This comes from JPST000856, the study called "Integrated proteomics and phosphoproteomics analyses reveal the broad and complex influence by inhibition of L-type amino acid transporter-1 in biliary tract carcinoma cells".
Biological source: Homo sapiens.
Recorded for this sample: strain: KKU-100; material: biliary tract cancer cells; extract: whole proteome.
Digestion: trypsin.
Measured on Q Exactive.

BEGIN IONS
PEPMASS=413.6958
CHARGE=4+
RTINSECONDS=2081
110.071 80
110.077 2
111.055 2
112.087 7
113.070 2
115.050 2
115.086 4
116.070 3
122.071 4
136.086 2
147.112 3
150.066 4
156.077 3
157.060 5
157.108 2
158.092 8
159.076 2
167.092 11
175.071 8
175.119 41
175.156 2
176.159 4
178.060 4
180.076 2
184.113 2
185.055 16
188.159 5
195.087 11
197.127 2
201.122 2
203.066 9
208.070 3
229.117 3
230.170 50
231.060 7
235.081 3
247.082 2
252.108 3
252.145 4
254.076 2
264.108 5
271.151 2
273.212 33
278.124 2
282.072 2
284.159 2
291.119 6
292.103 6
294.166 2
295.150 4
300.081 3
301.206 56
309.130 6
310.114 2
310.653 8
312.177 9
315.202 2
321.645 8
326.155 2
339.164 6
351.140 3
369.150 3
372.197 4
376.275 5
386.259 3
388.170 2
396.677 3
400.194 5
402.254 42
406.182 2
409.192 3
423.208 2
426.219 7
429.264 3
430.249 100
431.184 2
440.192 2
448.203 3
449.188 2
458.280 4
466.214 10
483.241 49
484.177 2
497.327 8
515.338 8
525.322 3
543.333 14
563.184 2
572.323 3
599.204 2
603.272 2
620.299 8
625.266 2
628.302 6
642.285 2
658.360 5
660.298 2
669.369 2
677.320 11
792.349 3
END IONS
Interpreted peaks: 175.119 = y1 +R; 312.177 = y2 +H; 426.219 = y3 +N; 483.241 = y4 +G; 620.299 = y5 +H; 310.653 = y5^2; 677.320 = y6 +G; 339.164 = y6^2; 792.349 = y7 +D; 396.677 = y7^2; 440.192 = y8^2 +S; 301.206 = b1 +[TMT6plex]-A; 430.249 = b2 +E; 543.333 = b3 +L; 658.360 = b4 +D; 157.108 = y1-18; 158.092 = y1-17; 294.166 = y2-18; 295.150 = y2-17; 466.214 = y4-17; 603.272 = y5-17; 660.298 = y6-17; 431.184 = y8-18^2; 525.322 = b3-18; 273.212 = a1; 402.254 = a2; 515.338 = a3; 409.192 = parent-18^4; 167.092 = int GH-28; 175.071 = int DS-28; 185.055 = int DS-18; 195.087 = int GH; 201.122 = int LD-28; 203.066 = int DS; 229.117 = int LD; 231.060 = int DD; 252.108 = int NH; 309.130 = int HGN; 310.114 = int DGH; 110.071 = immonium H; 112.087 = immonium R-17; 230.170 = intact tag
Sequence: [TMT6plex]-AELDDSDGHGNHR
Confidence: 0.99
Modified residues: a TMT 6/10/11-plex tag on the N-terminus; Formula: C63[13C]4H103N22[15N]O26; Precursor error: -0.5 ppm; Matched intensity: 79%; Bonds covered: 12 of 12; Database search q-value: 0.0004; Protein: Solute carrier family 12 member 4 (SLC12A4, Q9UP95); Neutral mass: 1650.754 Da; Order taken from the database: none